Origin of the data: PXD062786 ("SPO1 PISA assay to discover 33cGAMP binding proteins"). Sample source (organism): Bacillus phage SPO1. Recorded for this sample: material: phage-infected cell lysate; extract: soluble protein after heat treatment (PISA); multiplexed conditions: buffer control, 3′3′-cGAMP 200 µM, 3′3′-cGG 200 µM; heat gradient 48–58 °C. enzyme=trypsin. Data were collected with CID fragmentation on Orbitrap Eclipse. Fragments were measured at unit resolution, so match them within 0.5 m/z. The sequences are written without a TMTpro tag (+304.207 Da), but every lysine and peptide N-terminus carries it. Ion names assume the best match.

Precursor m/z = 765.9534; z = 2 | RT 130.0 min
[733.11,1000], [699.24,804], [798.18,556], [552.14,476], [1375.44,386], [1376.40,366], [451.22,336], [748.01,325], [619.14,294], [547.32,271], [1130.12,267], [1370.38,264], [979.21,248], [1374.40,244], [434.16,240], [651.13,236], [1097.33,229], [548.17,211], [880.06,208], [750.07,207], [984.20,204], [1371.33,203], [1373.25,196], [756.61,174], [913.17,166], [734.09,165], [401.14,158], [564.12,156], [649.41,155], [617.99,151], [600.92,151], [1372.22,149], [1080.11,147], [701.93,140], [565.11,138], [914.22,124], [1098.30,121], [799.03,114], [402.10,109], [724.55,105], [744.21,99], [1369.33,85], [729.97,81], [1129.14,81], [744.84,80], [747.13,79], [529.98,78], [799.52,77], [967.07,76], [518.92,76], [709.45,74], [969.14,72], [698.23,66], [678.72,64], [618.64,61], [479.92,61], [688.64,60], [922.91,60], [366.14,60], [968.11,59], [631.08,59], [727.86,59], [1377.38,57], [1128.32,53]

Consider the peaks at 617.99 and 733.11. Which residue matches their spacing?
A difference of 115.12 is observed; it matches aspartate (D), residue mass 115.03.

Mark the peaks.
y1 +K 451.22, y2 +T 552.14, y3 +V 651.13, y4 +F 798.18, y5 +D 913.17, y6 +A 984.20, y7 +I 1097.33, b1 +E 434.16, b3 +IA 617.99, b4 +D 733.11, b5 +F 880.06, b6 +V 979.21, b7 +T 1080.11, a2 518.92, prec-H2O++ 756.61, b4 M+1 734.09, y4 M+1 799.03, y5 M+1 914.22, y7 M+1 1098.30

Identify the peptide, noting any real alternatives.
EIADFVTK
Probability correct: 99%

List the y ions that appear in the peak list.
y1, y2, y3, y4, y5, y6 and y7.

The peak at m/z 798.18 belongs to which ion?
The peak at m/z 798.18 is assigned to y4, which represents the last 4 residues (FVTK), charge 1+.